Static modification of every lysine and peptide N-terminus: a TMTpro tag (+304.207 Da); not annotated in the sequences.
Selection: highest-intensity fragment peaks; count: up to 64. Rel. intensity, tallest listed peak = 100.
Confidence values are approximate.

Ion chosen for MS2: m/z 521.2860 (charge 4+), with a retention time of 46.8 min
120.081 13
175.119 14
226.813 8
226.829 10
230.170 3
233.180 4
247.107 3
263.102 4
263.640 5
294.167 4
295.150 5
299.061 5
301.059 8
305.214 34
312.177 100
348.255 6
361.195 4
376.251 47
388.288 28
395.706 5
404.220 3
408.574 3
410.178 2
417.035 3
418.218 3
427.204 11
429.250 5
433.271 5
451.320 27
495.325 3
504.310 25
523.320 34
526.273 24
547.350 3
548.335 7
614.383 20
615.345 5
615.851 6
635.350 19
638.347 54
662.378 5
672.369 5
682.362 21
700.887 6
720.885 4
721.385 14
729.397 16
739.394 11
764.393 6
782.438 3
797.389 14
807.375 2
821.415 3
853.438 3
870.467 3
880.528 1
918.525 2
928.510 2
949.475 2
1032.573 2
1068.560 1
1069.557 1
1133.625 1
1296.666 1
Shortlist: {"AFDTNKDGVVDHR": "99%"}
Chemical formula: C78[13C]14H146N22[15N]4O28
Theoretical neutral mass: 2081.1151 Da
Error: -0.1 ppm
Organism: Bdellovibrio bacteriovorus
Measured neutral mass: 2081.115 Da
Stretches of unproven order: none
Peak assignments:
- Imm-F, 120.08
- y1, 175.12
- internal-FD, 263.10
- y4++, 263.64
- y2-H2O, 294.17
- y2-NH3, 295.15
- intact tag, 305.21
- y2, 312.18
- a1, 348.26
- b1, 376.25
- y3-NH3, 410.18
- y3, 427.20
- a2, 495.33
- b2, 523.32
- y4, 526.27
- internal-NK, 547.35
- internal-KD, 548.34
- y8++, 615.35
- y8++ isotope, 615.85
- b3, 638.35
- internal-NKD, 662.38
- y9++, 672.37
- y6, 682.36
- b7++, 700.89
- b8-NH3++, 720.89
- b4-H2O, 721.39
- b8++, 729.40
- b4, 739.39
- y7, 797.39
- b5, 853.44

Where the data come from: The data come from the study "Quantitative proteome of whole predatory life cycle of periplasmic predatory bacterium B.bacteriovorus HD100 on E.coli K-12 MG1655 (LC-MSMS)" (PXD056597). The specimen is from Bdellovibrio bacteriovorus HD100. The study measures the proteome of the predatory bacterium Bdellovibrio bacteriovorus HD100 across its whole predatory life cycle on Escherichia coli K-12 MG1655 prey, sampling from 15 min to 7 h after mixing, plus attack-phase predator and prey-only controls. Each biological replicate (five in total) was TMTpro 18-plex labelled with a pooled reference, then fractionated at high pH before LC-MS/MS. Sample conditions: strain: HD100 and K-12 MG1655; material: cell pellet; genotype: wild type; medium: Ca/HEPES buffer. Proteolysis: trypsin. Data acquired on Orbitrap Fusion Lumos.